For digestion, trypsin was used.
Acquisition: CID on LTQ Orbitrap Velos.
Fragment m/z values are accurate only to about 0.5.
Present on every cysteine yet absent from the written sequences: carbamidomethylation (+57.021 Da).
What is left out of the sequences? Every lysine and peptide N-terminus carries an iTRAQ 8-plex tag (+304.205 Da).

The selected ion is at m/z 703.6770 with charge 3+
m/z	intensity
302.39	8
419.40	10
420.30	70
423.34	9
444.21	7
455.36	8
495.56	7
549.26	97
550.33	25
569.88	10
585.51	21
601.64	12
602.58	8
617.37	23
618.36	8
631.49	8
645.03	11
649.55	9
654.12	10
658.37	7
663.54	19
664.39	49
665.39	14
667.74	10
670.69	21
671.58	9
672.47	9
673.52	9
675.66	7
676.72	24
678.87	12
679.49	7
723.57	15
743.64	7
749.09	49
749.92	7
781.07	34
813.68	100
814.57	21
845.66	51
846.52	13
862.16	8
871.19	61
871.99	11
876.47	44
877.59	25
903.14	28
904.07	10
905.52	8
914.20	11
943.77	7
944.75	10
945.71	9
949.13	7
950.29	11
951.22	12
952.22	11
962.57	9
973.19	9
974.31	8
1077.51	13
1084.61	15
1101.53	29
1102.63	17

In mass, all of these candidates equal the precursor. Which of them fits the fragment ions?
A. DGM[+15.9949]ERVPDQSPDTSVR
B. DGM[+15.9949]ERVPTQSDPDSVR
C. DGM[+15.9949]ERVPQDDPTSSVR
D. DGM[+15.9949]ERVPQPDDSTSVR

D

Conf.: 0.99
Explained peaks: b1 (420.30) | y4-H2O (444.21) | b5^2 (455.36) | y5 (549.26) | y5 13C (550.33) | b8^2 (617.37) | y6 (664.39) | y6 13C (665.39) | y12^2 (678.87) | b10^2 (723.57) | y13^2 (743.64) | b11^2 (781.07) | y15^2 (845.66) | y8 (876.47) | y8 13C (877.59) | y10 (1101.53) | y10 13C (1102.63)